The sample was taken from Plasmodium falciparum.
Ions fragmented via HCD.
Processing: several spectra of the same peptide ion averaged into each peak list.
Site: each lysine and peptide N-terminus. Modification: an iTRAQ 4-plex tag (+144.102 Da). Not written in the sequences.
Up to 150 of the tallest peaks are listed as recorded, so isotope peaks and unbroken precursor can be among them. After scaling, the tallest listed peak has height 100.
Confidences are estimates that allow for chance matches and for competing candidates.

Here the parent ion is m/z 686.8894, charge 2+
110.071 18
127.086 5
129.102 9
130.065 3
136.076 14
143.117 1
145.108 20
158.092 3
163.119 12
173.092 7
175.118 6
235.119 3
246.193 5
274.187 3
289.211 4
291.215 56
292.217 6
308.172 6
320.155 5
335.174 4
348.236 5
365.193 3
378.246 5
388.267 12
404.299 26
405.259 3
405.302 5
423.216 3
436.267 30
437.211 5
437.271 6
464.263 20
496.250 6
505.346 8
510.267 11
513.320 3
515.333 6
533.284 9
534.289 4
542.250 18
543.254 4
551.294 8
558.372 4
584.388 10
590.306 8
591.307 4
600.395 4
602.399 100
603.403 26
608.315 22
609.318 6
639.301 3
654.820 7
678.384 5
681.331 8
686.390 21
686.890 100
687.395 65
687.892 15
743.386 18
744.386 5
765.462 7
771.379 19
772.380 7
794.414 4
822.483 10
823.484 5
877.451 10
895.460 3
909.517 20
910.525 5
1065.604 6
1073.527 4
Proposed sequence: YGVSGYPTLK, probability 0.99
Share of listed intensity explained: 74%
Bonds covered: 9 of 9
Order not shown by the fragments: none
Explained peaks: 602.399 -> y4; 686.890 -> parent^2+; 687.395 -> parent^2+ iso1; 291.215 -> y1; 436.267 -> a3; 603.403 -> y4 iso1; 404.299 -> y2; 608.315 -> b5; 909.517 -> y7; 464.263 -> b3; 145.108 -> cleaved tag; 771.379 -> b6; 743.386 -> a6; 687.892 -> parent^2+ iso2; 136.076 -> immonium Y; 822.483 -> y6; 584.388 -> y4-H2O; 533.284 -> b4-H2O; 551.294 -> b4; 590.306 -> b5-H2O; 505.346 -> y3; 765.462 -> y5; 772.380 -> b6 iso1; 437.271 -> a3 iso1; 609.318 -> b5 iso1; 292.217 -> y1 iso1; 1065.604 -> y9; 308.172 -> b1; 823.484 -> y6 iso1; 910.525 -> y7 iso1; 744.386 -> a6 iso1; 405.302 -> y2 iso1; 534.289 -> b4-H2O iso1; 591.307 -> b5-H2O iso1; 365.193 -> b2; 274.187 -> y1-NH3